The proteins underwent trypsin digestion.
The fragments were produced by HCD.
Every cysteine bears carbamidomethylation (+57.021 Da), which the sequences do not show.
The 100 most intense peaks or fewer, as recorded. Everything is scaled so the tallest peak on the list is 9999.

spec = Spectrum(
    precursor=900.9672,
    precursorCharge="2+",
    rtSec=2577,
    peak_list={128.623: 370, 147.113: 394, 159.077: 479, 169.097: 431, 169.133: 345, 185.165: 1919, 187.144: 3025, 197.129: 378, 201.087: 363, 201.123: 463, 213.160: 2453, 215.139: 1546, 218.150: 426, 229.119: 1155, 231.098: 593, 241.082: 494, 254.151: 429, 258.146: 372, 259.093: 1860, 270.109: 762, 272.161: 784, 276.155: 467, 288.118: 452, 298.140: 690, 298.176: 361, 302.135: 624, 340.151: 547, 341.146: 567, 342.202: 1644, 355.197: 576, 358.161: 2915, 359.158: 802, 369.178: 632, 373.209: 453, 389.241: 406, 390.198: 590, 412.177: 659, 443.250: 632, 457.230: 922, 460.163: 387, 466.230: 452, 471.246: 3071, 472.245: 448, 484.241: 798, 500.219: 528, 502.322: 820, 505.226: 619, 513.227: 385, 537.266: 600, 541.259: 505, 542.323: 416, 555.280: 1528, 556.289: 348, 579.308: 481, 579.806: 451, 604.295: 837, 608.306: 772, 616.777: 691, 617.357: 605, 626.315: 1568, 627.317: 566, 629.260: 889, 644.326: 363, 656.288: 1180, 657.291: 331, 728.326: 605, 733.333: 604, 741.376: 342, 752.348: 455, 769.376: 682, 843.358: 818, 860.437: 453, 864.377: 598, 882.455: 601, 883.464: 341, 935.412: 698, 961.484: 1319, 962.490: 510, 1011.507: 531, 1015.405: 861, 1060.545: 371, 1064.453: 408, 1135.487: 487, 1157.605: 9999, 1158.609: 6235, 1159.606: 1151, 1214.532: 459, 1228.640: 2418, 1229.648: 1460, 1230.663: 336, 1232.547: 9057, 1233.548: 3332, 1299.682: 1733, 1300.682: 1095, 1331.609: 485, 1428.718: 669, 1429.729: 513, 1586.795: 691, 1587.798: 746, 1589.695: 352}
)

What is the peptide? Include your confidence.
TLGTEAAPVTNEDLLEK [almost certain, 99%]

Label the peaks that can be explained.
y1: 147.113
a2: 187.144
b2-H2O: 197.129
b2: 215.139
b3-H2O: 254.151
y2-H2O: 258.146
internal-GTE-H2O: 270.109
b3: 272.161
y2: 276.155
internal-GTE: 288.118
internal-PVT: 298.176
internal-TEA: 302.135
internal-EDL-H2O: 340.151
b4-H2O: 355.197
internal-EDL: 358.161
internal-GTEA: 359.158
internal-EAAP: 369.178
b4: 373.209
y3: 389.241
b5-H2O: 484.241
y4: 502.322
internal-PVTNE: 541.259
b6-H2O: 555.280
b6-H2O iso1: 556.289
y10++: 579.308
y10++ iso1: 579.806
y5: 617.357
b7-H2O: 626.315
b7-H2O iso1: 627.317
b7: 644.326
internal-PVTNED: 656.288
internal-PVTNED iso1: 657.291
b8: 741.376
y7: 860.437
y8: 961.484
y8 iso1: 962.490
y9: 1060.545
y10: 1157.605
y10 iso1: 1158.609
y10 iso2: 1159.606
y11: 1228.640
y11 iso1: 1229.648
y12: 1299.682
y12 iso1: 1300.682
y13: 1428.718
y13 iso1: 1429.729
y15: 1586.795
y15 iso1: 1587.798
Looks chimeric with: IVEEVPAEAMEVDGDAK, charge 2, m/z 901.43; its peaks: b2 213.160, y2 218.150, b3 342.202, y4 390.198, b4 471.246, y5 505.226, y6 604.295, y7 733.333, y8 864.377, y9 935.412, y10 1064.453, y11 1135.487, y12 1232.547, y13 1331.609, y15 1589.695